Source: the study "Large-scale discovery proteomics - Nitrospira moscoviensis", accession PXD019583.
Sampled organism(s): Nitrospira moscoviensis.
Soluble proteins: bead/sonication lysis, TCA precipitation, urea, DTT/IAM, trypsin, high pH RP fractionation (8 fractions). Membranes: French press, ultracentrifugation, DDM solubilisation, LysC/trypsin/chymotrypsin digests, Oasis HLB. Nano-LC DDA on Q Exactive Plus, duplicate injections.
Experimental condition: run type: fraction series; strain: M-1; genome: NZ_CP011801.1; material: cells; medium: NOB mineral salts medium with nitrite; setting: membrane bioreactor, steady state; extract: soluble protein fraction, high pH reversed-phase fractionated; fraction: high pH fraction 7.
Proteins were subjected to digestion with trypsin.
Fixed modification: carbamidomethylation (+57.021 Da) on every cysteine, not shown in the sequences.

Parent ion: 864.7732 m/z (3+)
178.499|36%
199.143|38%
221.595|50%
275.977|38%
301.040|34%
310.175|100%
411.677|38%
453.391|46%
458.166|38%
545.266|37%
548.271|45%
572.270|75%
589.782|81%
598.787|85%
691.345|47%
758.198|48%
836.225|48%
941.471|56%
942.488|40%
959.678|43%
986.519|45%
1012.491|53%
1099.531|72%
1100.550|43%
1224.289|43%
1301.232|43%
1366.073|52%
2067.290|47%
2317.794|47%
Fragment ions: 310.175 -> y2+ +YK, 572.270 -> y4+ +FD, 941.471 -> y8+, 1099.531 -> y10+ +SA, 199.143 -> b2+ +VV
Plausible peptides:
- VVPGLTNAHFQETVSAGALQFDYK 0.90
Explained intensity: 23%
Backbone bonds with an ion: 5 of 23